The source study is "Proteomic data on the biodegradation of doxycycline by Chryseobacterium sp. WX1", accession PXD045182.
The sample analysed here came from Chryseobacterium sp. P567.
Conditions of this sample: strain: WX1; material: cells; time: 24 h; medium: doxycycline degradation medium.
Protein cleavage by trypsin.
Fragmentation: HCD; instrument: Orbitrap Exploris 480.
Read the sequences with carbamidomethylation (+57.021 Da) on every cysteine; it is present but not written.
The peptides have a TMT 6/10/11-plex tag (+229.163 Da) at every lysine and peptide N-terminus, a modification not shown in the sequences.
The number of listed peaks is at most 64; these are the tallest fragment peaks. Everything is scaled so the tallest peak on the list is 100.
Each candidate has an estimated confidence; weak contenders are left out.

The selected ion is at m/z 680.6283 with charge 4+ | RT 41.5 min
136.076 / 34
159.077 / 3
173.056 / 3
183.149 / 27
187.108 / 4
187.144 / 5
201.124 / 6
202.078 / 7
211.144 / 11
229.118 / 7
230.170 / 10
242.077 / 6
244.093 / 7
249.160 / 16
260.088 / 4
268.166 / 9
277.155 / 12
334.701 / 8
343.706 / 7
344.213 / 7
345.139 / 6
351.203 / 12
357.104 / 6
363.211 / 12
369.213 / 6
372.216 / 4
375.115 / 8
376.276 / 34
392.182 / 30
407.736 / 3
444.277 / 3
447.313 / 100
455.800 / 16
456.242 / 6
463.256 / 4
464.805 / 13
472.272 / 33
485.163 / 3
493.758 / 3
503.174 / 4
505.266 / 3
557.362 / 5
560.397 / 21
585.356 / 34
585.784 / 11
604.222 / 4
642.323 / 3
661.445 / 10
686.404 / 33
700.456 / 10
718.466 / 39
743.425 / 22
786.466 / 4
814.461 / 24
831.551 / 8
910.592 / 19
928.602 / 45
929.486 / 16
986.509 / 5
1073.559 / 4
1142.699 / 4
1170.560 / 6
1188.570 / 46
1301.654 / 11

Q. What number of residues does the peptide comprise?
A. The peptide is 22 residues long.

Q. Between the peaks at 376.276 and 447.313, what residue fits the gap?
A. The observed gap, 71.037, agrees with the residue mass of alanine (A), 71.037.

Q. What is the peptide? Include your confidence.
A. NQLTGADGSDIYIDVPIGTIAK (99%)

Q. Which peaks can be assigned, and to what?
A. 136.076 = immonium Y, 159.077 = TG internal, 173.056 = DG internal, 183.149 = PI-CO internal, 201.124 = DI-CO internal, 211.144 = PI internal, 229.118 = DI internal, 230.170 = intact tag, 242.077 = DGS-H2O internal, 244.093 = GAD internal, 249.160 = IY-CO internal, 260.088 = DGS internal, 268.166 = PIG internal, 277.155 = IY internal, 344.213 = b1, 345.139 = TGAD internal, 369.213 = PIGT internal, 375.115 = DGSD internal, 376.276 = y1, 392.182 = DIY internal, 444.277 = a2, 447.313 = y2, 455.800 = y7-H2O²⁺, 464.805 = y7²⁺, 472.272 = b2, 505.266 = DIYI internal, 557.362 = a3, 560.397 = y3, 585.356 = b3, 661.445 = y4, 686.404 = b4, 700.456 = y5-H2O, 718.466 = y5, 743.425 = b5, 786.466 = a6, 814.461 = b6, 831.551 = y6, 910.592 = y7-H2O, 928.602 = y7, 929.486 = b7, 986.509 = b8, 1142.699 = y9, 1170.560 = b10-H2O, 1188.570 = b10, 1301.654 = b11